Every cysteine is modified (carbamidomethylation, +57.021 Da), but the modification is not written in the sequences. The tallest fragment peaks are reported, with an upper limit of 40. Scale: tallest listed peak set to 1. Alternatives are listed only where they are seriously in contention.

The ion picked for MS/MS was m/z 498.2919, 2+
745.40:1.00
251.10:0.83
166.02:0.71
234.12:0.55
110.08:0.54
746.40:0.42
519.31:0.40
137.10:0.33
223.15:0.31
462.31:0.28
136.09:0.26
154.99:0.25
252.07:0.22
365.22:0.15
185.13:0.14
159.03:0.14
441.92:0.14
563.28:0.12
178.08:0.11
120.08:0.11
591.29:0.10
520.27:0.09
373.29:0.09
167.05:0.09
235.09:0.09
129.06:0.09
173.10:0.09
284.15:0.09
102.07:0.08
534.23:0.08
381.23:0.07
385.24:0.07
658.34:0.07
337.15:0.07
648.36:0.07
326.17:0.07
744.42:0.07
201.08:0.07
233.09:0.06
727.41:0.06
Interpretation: IHPEGPPLK[+8.0142] 99%
PTMs: a heavy SILAC label on K9; Chemical formula: C40[13C]6H74N10[15N]2O12; Calculated mass: 994.5691 Da; Intensity explained: 60%; Cleavages seen: 7 of 8; Organism: Homo sapiens; Neutral mass: 994.569 Da; Order not shown by the fragments: P7-L8
Peak assignments: 110.08 Imm-H | 137.10 y1-H2O | 154.99 y1 | 223.15 a2 | 233.09 b2-H2O | 251.10 b2 | 365.22 y3 | 373.29 y7++ | 441.92 y8++ | 462.31 y4 | 519.31 y5 | 520.27 y5 iso1 | 534.23 b5 | 648.36 y6 | 727.41 y7-H2O | 745.40 y7 | 746.40 y7 iso1

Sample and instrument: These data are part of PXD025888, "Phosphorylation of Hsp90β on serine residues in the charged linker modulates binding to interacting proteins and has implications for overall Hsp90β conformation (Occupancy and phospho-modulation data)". Taxonomy: Homo sapiens. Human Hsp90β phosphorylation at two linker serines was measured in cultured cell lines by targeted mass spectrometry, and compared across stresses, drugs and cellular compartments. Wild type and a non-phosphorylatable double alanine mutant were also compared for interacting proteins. Instrument of acquisition: Orbitrap Fusion. Expect fragment mass errors of up to 0.5 m/z.